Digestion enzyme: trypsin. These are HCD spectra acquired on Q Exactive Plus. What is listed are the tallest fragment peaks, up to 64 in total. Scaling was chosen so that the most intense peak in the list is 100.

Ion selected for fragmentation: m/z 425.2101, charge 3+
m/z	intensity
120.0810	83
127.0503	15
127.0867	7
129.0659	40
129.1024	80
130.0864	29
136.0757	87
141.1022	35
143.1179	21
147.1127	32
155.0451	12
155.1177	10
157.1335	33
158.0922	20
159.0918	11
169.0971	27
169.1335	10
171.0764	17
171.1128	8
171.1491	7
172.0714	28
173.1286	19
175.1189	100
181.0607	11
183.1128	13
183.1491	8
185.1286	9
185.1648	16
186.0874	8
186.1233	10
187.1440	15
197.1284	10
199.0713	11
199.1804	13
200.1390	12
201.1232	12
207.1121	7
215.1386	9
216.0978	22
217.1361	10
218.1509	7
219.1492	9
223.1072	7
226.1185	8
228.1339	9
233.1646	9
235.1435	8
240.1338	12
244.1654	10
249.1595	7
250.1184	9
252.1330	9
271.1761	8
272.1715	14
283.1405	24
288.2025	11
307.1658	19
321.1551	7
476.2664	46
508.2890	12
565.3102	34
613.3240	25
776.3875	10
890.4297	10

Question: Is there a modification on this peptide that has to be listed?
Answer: No.

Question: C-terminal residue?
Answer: Arginine (R).

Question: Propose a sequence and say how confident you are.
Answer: TNPANYHGMLR (99%)

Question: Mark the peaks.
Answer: 175.1189 (y1); 136.0757 (Y immonium); 476.2664 (y4); 613.3240 (y5); 283.1405 (NPA internal); 216.0978 (b2); 158.0922 (y1-NH3); 307.1658 (y5(2+)); 199.0713 (b2-NH3); 288.2025 (y2); 890.4297 (y7); 776.3875 (y6); 271.1761 (y2-NH3)

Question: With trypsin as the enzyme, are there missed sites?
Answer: No missed cleavages.

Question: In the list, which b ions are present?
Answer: b2.